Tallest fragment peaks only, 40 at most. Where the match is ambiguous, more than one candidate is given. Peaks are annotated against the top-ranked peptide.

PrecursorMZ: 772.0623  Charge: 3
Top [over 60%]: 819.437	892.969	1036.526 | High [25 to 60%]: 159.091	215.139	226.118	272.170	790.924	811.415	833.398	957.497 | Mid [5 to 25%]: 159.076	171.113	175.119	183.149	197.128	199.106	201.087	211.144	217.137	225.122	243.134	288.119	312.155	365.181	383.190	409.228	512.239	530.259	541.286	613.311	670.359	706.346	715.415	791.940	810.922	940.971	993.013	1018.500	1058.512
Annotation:
  175.119 y1 +R
  715.415 y6
  790.924 y14^2
  819.437 y15^2 +G
  892.969 y16^2 +F
  957.497 y17^2 +E
  993.013 y18^2 +A
  1036.526 y19^2 +S
  243.134 b2 +EL
  810.922 y15-NH3^2
  225.122 b2-H2O
  312.155 b3-H2O
  383.190 b4-H2O
  512.239 b5-H2O
  215.139 a2
  159.076 SA internal
  171.113 LG internal
  201.087 AE internal
  288.119 SAE internal
Possible identities:
1. ELSAEFGPGGRQQELGQELLR (0.90)
Formula: C99H160N30O34
Theoretical neutral mass: 2313.1713 Da
Error: -2.7 ppm
Share of listed intensity explained: 59%
Backbone bonds with an ion: 8 of 20
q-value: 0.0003
Source protein: Alpha-ketoglutarate-dependent dioxygenase alkB homolog 4 (ALKBH4, Q9NXW9)
Residues: 272-292
Taxon: Homo sapiens
Precursor neutral mass: 2313.165 Da

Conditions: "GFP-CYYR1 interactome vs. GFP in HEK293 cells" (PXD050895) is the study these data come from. The sample analysed here came from Homo sapiens. Sample conditions: strain: HEK293; material: cell lysate; extract: GFP-Trap affinity pull-down. Digested with trypsin. MS instrument: Q Exactive HF-X | fragmentation: HCD.